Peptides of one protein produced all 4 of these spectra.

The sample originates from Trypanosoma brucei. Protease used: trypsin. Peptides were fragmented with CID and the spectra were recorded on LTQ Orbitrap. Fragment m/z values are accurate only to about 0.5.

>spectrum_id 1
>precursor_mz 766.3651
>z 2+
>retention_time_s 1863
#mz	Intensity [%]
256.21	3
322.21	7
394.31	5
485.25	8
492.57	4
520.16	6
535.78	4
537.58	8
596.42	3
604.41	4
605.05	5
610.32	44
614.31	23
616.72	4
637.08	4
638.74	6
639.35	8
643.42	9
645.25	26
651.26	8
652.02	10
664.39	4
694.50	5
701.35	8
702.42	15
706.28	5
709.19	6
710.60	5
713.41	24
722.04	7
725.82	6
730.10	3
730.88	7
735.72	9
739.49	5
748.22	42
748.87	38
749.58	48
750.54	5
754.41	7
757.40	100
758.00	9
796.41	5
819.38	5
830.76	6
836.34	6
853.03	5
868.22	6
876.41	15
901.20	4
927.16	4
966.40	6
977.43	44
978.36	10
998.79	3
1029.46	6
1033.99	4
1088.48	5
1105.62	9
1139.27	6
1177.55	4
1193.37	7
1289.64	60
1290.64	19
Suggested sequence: QNPSQTYVEYFR - 99%
Labelled peaks: y3 (485.25) | y4 (614.31) | b6-NH3 (639.35) | y10++ (645.25) | y11++ (702.42) | y5 (713.41) | parent-H2O++ (757.40) | b7 (819.38) | y6 (876.41) | y7 (977.43) | y7 isotope (978.36) | b9-H2O (1029.46) | y8-NH3 (1088.48) | y8 (1105.62) | y10 (1289.64) | y10 isotope (1290.64)

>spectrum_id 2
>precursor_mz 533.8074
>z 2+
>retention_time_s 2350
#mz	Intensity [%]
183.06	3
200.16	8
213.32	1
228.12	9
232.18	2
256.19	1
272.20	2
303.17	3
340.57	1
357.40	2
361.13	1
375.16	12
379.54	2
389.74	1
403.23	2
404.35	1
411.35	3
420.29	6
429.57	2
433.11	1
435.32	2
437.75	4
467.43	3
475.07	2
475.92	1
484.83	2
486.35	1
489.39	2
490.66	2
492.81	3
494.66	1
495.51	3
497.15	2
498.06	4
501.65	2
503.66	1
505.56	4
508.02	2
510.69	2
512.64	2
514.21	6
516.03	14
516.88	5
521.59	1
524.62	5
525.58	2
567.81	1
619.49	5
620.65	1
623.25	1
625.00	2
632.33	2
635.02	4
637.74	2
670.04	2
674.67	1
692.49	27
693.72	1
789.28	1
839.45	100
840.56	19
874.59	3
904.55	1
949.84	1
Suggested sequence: NIFGVTFLR - 90%
Labelled peaks: a2 (200.16) | b2 (228.12) | b3 (375.16) | y7++ (420.29) | b5-NH3 (514.21) | b6 (632.33) | y6 (692.49) | y7 (839.45) | y7 isotope (840.56) | b8-H2O (874.59)

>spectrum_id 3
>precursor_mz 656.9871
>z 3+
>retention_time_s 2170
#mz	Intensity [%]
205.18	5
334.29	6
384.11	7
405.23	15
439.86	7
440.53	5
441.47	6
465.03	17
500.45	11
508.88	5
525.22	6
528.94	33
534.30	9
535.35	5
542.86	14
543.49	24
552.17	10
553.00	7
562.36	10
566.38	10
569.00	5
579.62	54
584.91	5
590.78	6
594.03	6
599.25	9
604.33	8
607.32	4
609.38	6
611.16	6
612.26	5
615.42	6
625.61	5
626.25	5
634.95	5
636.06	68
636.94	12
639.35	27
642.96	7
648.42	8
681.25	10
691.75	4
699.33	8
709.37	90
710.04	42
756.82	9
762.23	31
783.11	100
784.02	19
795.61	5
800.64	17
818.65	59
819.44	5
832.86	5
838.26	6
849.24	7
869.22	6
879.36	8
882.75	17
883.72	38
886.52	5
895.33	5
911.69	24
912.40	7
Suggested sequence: FGEAFFLTGANC[+57.0215]TLGHAR - 99%
Labelled peaks: b2 (205.18) | b3 (334.29) | b4 (405.23) | y8++ (465.03) | y9++ (500.45) | y10++ (528.94) | b5-H2O (534.30) | b5 (552.17) | y11++ (579.62) | y12++ (636.06) | b6-H2O (681.25) | b6 (699.33) | y14++ (783.11) | y15++ (818.65) | y16++ (882.75) | y17++ (911.69)

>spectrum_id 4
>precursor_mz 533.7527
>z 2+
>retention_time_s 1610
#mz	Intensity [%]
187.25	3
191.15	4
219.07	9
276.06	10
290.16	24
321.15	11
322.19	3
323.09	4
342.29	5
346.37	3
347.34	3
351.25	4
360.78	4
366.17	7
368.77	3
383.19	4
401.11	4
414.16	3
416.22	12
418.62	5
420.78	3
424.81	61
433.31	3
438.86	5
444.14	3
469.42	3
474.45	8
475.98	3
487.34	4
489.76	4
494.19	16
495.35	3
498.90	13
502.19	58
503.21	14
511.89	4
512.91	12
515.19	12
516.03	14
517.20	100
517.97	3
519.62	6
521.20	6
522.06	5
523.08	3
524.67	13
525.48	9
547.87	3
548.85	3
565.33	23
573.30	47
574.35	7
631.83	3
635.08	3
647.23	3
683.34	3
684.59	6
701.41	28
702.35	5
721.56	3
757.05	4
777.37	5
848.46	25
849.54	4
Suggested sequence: FAFQAPDDR - 99%
Labelled peaks: a2 (191.15) | b2 (219.07) | y2 (290.16) | b3 (366.17) | y7++ (424.81) | b4 (494.19) | b4 isotope (495.35) | y4 (502.19) | y4 isotope (503.21) | parent-H2O++ (524.67) | b5 (565.33) | y5 (573.30) | y5 isotope (574.35) | y6-H2O (683.34) | y6 (701.41) | y6 isotope (702.35) | b7 (777.37) | y7 (848.46) | y7 isotope (849.54)

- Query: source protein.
  Argonaute-like protein (Tb10.406.0020, Q389P5).

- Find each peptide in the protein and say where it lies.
  QNPSQTYVEYFR (352-363), NIFGVTFLR (556-564), FAFQAPDDR (787-795), FGEAFFLTGANCTLGHAR (815-832).

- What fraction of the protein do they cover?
  Of the 903 residues in the protein, the peptides cover 48, or 5%.